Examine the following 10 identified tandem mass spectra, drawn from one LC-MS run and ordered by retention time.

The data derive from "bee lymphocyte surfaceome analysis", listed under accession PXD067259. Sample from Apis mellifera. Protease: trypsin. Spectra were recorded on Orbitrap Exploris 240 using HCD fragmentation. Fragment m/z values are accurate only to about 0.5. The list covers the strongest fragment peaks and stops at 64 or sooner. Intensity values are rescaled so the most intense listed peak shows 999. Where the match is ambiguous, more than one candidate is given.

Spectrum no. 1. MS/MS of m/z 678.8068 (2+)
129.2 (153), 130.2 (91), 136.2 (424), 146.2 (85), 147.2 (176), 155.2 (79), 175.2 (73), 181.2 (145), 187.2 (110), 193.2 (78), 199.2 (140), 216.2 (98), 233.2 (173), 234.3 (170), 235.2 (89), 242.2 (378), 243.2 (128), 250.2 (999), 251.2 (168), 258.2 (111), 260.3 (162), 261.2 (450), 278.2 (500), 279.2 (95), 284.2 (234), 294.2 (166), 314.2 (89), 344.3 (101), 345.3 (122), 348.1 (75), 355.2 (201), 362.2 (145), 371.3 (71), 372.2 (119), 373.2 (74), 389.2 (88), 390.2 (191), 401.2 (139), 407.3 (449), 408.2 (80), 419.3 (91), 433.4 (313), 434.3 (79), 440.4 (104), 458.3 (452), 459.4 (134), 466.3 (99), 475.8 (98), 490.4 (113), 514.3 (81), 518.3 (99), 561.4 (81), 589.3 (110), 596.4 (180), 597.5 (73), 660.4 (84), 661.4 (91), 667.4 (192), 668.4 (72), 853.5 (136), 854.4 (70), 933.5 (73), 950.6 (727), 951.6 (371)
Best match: NYEPGEAYAQSK
Confidence in the match: confident, 99%
Could also be: none close
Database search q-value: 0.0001
Protein: Retinol dehydrogenase 13 (412442, A0A7M7R842)
Protein positions: 196-207
Order not shown by the fragments: N1-Y2
What each peak is: 147.2 is y1, 234.3 is y2, 362.2 is y3, 433.4 is y4, 596.4 is y5, 667.4 is y6, 853.5 is y8, 950.6 is y9, 475.8 is y9^2+, 278.2 is b2, 407.3 is b3, 561.4 is b5, 129.2 is y1-18, 216.2 is y2-18, 344.3 is y3-18, 345.3 is y3-17, 933.5 is y9-17, 260.3 is b2-18, 261.2 is b2-17, 389.2 is b3-18, 390.2 is b3-17, 250.2 is a2, 136.2 is immonium Y, 408.2 is b3 iso1, 434.3 is y4 iso1, 597.5 is y5 iso1, 668.4 is y6 iso1, 854.4 is y8 iso1, 951.6 is y9 iso1

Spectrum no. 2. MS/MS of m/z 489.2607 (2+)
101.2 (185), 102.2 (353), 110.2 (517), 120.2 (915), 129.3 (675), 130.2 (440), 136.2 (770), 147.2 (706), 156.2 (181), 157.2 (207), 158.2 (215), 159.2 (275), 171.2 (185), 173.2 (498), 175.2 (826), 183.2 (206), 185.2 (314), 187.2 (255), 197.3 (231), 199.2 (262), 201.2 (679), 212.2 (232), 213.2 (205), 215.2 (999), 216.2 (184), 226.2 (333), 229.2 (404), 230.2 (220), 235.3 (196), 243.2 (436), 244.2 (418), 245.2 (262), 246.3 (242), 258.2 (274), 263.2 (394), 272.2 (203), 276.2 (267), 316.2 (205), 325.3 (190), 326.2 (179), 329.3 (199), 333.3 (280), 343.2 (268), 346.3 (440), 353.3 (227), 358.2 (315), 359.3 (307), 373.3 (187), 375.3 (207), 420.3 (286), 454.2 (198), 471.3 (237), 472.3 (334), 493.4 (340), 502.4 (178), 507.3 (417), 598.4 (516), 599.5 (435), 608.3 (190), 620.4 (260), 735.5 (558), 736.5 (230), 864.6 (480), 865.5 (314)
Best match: IEDISSSVK
Confidence in the match: confident, 99%
Could also be: none close
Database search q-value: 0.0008
Protein: Telomere-associated protein RIF1-like (LOC100577739, A0A7M7MUA6)
Protein positions: 1557-1565
Order not shown by the fragments: none
What each peak is: 147.2 is y1, 246.3 is y2, 333.3 is y3, 420.3 is y4, 507.3 is y5, 620.4 is y6, 735.5 is y7, 864.6 is y8, 243.2 is b2, 358.2 is b3, 471.3 is b4, 129.3 is y1-18, 316.2 is y3-17, 215.2 is a2, 736.5 is y7 iso1, 865.5 is y8 iso1

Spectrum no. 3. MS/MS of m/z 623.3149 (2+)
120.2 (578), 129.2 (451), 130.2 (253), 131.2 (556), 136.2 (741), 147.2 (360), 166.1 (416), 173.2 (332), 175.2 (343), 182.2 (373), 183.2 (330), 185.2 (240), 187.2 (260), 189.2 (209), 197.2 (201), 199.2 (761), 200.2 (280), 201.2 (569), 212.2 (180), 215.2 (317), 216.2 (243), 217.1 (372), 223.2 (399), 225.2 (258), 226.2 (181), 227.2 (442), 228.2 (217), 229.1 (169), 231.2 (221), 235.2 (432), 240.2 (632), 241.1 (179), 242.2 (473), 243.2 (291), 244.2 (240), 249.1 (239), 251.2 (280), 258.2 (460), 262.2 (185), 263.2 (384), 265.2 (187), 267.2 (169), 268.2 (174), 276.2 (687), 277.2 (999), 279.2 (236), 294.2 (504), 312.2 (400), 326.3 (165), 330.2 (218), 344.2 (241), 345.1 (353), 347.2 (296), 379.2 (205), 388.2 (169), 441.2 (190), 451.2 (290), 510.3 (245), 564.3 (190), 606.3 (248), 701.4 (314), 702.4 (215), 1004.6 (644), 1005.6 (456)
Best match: LQSSEHIFER
Confidence in the match: probable, 90%
Could also be: none close
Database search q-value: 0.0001
Protein: Paraplegin (410289, A0A7M7GRX6)
Protein positions: 599-608
Order not shown by the fragments: L1-Q2, S3-E5, F8-E9
What each peak is: 175.2 is y1, 451.2 is y3, 564.3 is y4, 701.4 is y5, 1004.6 is y8, 242.2 is b2, 225.2 is b2-17, 312.2 is b3-17, 388.2 is a4, 120.2 is immonium F, 1005.6 is y8 iso1

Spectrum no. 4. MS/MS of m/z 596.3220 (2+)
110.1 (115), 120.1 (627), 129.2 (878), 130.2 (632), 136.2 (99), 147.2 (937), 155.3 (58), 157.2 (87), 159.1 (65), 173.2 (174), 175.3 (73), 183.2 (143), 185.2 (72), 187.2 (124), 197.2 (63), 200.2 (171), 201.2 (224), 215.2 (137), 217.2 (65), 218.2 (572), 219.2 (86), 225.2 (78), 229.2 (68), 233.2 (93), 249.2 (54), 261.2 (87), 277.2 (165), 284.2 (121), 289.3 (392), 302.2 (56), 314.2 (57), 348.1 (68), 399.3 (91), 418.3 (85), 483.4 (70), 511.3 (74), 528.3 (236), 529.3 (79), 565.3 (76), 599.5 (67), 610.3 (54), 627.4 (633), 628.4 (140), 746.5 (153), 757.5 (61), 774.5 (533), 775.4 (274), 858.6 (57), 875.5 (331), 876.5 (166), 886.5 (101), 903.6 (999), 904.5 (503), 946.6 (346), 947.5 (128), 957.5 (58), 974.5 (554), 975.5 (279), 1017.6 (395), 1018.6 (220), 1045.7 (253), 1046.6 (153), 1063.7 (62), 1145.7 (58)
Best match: RLEEVFEAAK
Confidence in the match: confident, 99%
Could also be: none close
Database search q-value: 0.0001
Protein: Moesin/ezrin/radixin homolog 1 (LOC412799, A0A7M7LRJ2)
Protein positions: 449-458
Order not shown by the fragments: R1-E3
What each peak is: 147.2 is y1, 218.2 is y2, 289.3 is y3, 418.3 is y4, 565.3 is y5, 399.3 is b3, 528.3 is b4, 627.4 is b5, 314.2 is b5^2+, 774.5 is b6, 903.6 is b7, 974.5 is b8, 1045.7 is b9, 200.2 is y2-18, 201.2 is y2-17, 511.3 is b4-17, 610.3 is b5-17, 757.5 is b6-17, 886.5 is b7-17, 957.5 is b8-17, 129.2 is a1, 599.5 is a5, 746.5 is a6, 120.1 is immonium F, 529.3 is b4 iso1, 628.4 is b5 iso1, 904.5 is b7 iso1, 975.5 is b8 iso1, 1046.6 is b9 iso1

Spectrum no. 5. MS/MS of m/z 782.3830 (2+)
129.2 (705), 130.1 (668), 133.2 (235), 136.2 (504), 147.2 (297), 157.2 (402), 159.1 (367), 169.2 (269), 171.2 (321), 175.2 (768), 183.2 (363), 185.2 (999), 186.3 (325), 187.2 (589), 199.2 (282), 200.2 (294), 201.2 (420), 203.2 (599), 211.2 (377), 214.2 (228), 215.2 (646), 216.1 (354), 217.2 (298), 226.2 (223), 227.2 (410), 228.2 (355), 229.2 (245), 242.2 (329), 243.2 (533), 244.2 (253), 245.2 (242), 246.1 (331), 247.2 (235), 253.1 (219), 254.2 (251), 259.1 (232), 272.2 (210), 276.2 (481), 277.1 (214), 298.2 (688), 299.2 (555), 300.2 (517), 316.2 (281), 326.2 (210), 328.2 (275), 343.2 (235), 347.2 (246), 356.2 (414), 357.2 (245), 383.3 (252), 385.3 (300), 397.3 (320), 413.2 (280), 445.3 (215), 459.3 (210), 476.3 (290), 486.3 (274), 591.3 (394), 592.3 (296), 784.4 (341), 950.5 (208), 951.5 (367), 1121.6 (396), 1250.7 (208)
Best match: TTLEGLMNIDEAEK
Confidence in the match: confident, 99%
Could also be: none close
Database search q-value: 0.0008
Protein: Laminin subunit gamma-1 (LOC409474, A0A7M7MQZ9)
Protein positions: 1135-1148
Order not shown by the fragments: G5-I9
What each peak is: 147.2 is y1, 276.2 is y2, 347.2 is y3, 476.3 is y4, 591.3 is y5, 203.2 is b2, 316.2 is b3, 445.3 is b4, 129.2 is y1-18, 259.1 is y2-17, 459.3 is y4-17, 298.2 is b3-18, 175.2 is a2

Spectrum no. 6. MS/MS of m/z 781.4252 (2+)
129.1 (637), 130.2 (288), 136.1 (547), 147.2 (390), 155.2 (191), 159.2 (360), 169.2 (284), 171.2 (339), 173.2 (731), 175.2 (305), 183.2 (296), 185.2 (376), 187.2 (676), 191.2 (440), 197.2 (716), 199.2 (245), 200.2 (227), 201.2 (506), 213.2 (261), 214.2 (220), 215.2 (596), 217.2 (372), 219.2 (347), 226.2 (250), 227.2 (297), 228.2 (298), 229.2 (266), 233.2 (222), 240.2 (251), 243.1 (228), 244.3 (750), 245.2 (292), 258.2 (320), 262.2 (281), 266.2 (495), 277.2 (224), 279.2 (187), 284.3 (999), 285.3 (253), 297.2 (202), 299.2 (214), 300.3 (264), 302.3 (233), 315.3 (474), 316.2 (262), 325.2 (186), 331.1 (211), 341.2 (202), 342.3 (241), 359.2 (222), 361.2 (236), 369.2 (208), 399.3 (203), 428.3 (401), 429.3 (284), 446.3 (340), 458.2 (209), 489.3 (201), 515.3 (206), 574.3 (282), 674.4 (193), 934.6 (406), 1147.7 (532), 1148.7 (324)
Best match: ITSLGGVFNVQMAPK
Confidence in the match: confident, 99%
Could also be: none close
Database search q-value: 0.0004
Protein: Eukaryotic translation initiation factor 2 subunit 1 (LOC726500, A0A7M7MLU6)
Protein positions: 261-275
Order not shown by the fragments: I1-T2, G5-V7, F8-V10
What each peak is: 147.2 is y1, 244.3 is y2, 315.3 is y3, 446.3 is y4, 574.3 is y5, 934.6 is y8, 1147.7 is y11, 674.4 is y13^2+, 215.2 is b2, 302.3 is b3, 129.1 is y1-18, 226.2 is y2-18, 227.2 is y2-17, 297.2 is y3-18, 428.3 is y4-18, 197.2 is b2-18, 284.3 is b3-18, 187.2 is a2, 1148.7 is y11 iso1

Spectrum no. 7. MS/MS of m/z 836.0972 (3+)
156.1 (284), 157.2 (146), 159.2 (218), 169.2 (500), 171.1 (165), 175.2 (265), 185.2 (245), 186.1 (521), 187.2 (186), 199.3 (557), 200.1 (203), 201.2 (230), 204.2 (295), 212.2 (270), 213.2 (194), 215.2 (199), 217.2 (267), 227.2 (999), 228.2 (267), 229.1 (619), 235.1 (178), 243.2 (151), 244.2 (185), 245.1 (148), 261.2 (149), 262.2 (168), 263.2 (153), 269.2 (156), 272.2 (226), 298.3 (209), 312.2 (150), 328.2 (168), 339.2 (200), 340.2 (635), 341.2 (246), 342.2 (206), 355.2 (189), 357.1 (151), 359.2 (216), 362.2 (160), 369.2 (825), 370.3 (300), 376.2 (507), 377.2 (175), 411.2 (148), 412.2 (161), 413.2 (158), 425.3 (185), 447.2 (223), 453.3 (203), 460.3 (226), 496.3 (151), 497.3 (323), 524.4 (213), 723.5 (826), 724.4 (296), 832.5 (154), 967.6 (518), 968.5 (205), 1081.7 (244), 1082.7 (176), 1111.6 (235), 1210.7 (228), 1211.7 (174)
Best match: GQPEILALM[+15.9949]NNVENPFPEKPPR
Confidence in the match: probable, 90%
Could also be: none close
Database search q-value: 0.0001
Protein: Lipase maturation factor (724741, A0A7M7G7I7)
Protein positions: 518-539
Order not shown by the fragments: G1-Q2, P3-E4, I5-V12, P15-F16, P17-E18
What each peak is: 175.2 is y1, 272.2 is y2, 369.2 is y3, 185.2 is y3^2+, 497.3 is y4, 723.5 is y6, 362.2 is y6^2+, 967.6 is y8, 1081.7 is y9, 1210.7 is y10, 186.1 is b2, 412.2 is b4, 370.3 is y3 iso1, 724.4 is y6 iso1, 968.5 is y8 iso1, 1082.7 is y9 iso1, 1211.7 is y10 iso1

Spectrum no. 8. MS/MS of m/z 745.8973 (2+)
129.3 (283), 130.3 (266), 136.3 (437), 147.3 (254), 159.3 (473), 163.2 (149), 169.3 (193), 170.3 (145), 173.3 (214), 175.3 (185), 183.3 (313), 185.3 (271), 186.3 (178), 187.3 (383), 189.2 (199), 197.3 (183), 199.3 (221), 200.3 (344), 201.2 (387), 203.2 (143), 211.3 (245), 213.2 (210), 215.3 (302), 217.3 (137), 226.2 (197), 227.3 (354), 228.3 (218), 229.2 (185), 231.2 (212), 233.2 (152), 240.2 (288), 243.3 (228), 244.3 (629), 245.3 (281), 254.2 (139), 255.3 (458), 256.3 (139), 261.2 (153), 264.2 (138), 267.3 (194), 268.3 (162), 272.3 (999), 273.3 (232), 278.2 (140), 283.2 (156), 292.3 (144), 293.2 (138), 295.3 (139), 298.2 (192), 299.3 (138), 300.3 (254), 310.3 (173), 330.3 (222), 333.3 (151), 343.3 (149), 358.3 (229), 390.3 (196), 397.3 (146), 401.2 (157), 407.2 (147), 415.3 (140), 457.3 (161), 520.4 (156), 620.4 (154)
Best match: WITEVLEYNVPK
Confidence in the match: confident, 99%
Could also be: none close
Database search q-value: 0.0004
Protein: Farnesyl pyrophosphate synthase (LOC102654683, A0A7M7H186)
Protein positions: 103-114
Order not shown by the fragments: W1-I2, E4-E7
What each peak is: 147.3 is y1, 244.3 is y2, 343.3 is y3, 457.3 is y4, 620.4 is y5, 300.3 is b2, 401.2 is b3, 226.2 is y2-18, 272.3 is a2, 136.3 is immonium Y

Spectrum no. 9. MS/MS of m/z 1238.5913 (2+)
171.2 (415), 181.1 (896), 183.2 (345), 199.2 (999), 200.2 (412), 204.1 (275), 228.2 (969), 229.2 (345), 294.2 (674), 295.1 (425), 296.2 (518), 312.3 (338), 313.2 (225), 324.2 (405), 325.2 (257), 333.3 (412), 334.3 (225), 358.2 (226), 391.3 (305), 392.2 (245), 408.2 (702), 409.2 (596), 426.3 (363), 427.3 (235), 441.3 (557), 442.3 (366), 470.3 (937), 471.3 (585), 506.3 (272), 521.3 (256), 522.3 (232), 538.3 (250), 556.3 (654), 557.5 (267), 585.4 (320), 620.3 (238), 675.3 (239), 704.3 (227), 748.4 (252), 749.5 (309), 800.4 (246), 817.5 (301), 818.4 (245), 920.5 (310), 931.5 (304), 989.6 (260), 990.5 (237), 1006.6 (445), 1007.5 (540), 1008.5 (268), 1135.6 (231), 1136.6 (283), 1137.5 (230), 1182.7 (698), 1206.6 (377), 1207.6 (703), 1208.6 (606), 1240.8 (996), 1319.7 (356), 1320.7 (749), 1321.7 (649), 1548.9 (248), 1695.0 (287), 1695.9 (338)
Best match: LNPTIEDFNIIAESGNYDHWK
Confidence in the match: confident, 99%
Could also be: none close
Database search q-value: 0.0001
Protein: Uncharacterized protein LOC100576765 (LOC100576765, A0A7M7L384)
Protein positions: 62-82
Order not shown by the fragments: L1-N2, I5-I10, S14-N16, W20-K21
What each peak is: 333.3 is y2, 470.3 is y3, 585.4 is y4, 748.4 is y5, 1006.6 is y8, 1135.6 is y9, 1206.6 is y10, 1319.7 is y11, 228.2 is b2, 325.2 is b3, 426.3 is b4, 989.6 is y8-17, 408.2 is b4-18, 521.3 is b5-18

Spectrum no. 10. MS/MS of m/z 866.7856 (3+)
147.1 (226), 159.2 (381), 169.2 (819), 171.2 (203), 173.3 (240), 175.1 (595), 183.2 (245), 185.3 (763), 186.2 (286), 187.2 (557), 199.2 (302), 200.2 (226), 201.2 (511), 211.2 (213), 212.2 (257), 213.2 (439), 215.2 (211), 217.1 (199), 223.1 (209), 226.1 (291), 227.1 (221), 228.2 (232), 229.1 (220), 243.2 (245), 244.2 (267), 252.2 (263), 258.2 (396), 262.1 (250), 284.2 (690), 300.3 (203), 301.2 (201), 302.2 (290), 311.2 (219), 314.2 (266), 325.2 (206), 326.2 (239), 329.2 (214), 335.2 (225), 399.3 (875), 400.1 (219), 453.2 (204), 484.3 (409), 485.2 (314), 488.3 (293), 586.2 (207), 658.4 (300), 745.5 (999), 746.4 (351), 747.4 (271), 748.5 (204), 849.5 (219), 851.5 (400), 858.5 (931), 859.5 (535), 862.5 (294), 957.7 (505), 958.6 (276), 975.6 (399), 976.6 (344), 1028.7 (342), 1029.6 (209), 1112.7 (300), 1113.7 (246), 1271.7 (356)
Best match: VITVEDHYAEGGLGEAVLSAVALER
Confidence in the match: probable, 90%
Could also be: none close
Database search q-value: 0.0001
Protein: transketolase (550804, A0A7M7R943)
Protein positions: 561-585
Order not shown by the fragments: V1-I2, V4-G12, L13-E15, A20-V21, A22-E24
What each peak is: 175.1 is y1, 488.3 is y4, 658.4 is y6, 745.5 is y7, 858.5 is y8, 957.7 is y9, 1028.7 is y10, 213.2 is b2, 314.2 is b3, 1271.7 is b12, 185.3 is a2, 746.4 is y7 iso1, 859.5 is y8 iso1, 958.6 is y9 iso1, 1029.6 is y10 iso1